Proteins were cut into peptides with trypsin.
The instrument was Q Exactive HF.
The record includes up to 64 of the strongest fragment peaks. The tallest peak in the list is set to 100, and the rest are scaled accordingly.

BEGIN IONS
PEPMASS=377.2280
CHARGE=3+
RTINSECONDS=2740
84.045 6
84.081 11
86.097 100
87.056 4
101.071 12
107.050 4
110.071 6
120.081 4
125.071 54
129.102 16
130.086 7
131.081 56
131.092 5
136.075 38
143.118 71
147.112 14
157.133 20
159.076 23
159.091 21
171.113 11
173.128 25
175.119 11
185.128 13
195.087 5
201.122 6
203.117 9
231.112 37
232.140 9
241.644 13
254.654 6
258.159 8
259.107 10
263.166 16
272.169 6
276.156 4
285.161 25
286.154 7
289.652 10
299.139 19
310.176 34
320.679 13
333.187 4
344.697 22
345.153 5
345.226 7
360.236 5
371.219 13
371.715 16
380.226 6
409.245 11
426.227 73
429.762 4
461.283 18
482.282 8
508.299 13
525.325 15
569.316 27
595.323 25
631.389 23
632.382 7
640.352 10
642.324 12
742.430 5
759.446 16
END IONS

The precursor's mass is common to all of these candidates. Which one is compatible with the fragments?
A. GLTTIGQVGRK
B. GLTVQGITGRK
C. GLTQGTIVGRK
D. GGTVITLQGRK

The answer is B. b and y ion matches: 4 for A, 8 for B, 4 for C and 2 for D.

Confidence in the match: 0.99
Ion assignments: [(84.045, "Q-NH3 immonium"), (84.081, "K-NH3 immonium"), (86.097, "L/I immonium"), (101.071, "Q immonium"), (129.102, "y1-H2O"), (130.086, "y1-NH3"), (143.118, "a2"), (147.112, "y1"), (171.113, "b2"), (360.236, "y3"), (371.219, "precursor-H2O^3"), (371.715, "y7-NH3^2"), (380.226, "y7^2"), (429.762, "y8^2"), (461.283, "y4"), (631.389, "y6"), (759.446, "y7")]